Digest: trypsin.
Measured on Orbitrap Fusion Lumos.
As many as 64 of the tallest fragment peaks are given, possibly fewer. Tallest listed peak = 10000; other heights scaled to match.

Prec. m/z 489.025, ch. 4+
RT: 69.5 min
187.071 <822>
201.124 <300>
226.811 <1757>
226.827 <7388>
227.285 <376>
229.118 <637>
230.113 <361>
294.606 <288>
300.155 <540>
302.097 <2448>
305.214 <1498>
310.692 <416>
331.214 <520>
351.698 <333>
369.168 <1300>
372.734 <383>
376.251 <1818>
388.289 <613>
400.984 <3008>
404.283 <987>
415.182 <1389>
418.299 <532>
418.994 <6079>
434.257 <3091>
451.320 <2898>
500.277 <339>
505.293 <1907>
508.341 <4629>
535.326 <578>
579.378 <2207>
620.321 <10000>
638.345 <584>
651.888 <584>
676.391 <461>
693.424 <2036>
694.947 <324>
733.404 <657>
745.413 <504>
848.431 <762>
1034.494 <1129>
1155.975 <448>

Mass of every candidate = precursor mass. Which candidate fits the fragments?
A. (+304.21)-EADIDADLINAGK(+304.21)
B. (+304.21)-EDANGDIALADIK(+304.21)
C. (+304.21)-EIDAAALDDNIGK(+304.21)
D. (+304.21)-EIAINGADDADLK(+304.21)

A ((+304.21)-EADIDADLINAGK(+304.21)). Match counts for b and y ions: 10 for A, 3 for B, 4 for C and 2 for D.

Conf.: confident
What each peak is:
y1 +K(+304.21): 451.320
y2 +G: 508.341
y3 +A: 579.378
y4 +N: 693.424
b1 +(+304.21)-E: 434.257
b2 +A: 505.293
b3 +D: 620.321
b4 +I: 733.404
b5 +D: 848.431
b7 +AD: 1034.494
y4-NH3: 676.391
AD internal: 187.071
DI-CO internal: 201.124
DI internal: 229.118
ADI internal: 300.155
DAD internal: 302.097
ADID internal: 415.182
cleaved tag: 305.214